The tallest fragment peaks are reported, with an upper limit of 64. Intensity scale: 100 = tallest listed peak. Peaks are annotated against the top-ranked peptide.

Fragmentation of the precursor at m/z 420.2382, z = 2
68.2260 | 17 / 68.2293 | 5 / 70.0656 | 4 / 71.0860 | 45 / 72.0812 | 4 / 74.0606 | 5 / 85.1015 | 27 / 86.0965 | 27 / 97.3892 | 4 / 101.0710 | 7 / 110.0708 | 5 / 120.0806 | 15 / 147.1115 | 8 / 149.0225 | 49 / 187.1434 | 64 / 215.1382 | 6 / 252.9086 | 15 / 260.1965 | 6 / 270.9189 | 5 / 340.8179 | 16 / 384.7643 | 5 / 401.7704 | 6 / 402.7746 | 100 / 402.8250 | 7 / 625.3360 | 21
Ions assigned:
  74.0606 a1
  86.0965 L/I immonium
  120.0806 F immonium
  147.1115 y1
  187.1434 a2
  215.1382 b2
  260.1965 y2
  625.3360 y5
Matches: {"TLMSFLK": "85%", "other": "15%"}
Mods: none; Formula: C39H66N8O10S; Precursor mass error: -0.5 ppm; Backbone bonds with an ion: 3 of 6; Species: Saccharomyces cerevisiae; Measured neutral mass: 838.462 Da; Order taken from the database: T1-L2, M3-F5

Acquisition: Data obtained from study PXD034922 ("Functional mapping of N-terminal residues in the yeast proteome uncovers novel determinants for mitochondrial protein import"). The biological material was derived from Saccharomyces cerevisiae. Sample conditions: strain: BY4741; material: cells; genotype: NAT3-protein A tagged; treatment: bait Nat3p (NatB); extract: IgG affinity purification of translating ribosomes (sel-TRAP). The protease used was trypsin. Precursors were fragmented using HCD; instrument: Q Exactive.